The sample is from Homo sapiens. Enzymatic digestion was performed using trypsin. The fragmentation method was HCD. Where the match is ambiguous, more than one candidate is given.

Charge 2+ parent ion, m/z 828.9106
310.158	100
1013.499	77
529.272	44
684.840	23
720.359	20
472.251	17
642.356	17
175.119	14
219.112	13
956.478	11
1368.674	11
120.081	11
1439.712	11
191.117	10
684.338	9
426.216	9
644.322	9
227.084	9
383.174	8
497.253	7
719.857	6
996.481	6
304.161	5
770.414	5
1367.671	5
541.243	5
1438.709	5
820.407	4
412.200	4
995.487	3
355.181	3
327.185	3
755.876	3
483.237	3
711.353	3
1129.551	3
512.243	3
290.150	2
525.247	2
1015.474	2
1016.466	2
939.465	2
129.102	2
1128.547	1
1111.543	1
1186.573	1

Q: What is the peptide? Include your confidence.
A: FAAK(bio)GEGQLGPAER
Confidence: 90%

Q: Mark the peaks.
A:
120.081	immonium F
175.119	y1
191.117	a2
219.112	b2
290.150	b3
304.161	y2
412.200	int(K(bio)G)
426.216	int(AK(bio))
472.251	y4
483.237	int(AK(bio)G)
497.253	int(AAK(bio))
512.243	y5-NH3
529.272	y5
541.243	int(K(bio)GE)
642.356	y6
644.322	b4
684.338	y11++
719.857	y12++
770.414	y7
956.478	y9
995.487	y10-H2O
996.481	y10-NH3
1013.499	y10
1128.547	b9
1367.671	y11
1438.709	y12

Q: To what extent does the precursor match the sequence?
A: With a calculated m/z of 828.9118, the error comes to -1.4 ppm.

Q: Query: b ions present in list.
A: b2, b3, b4 and b9.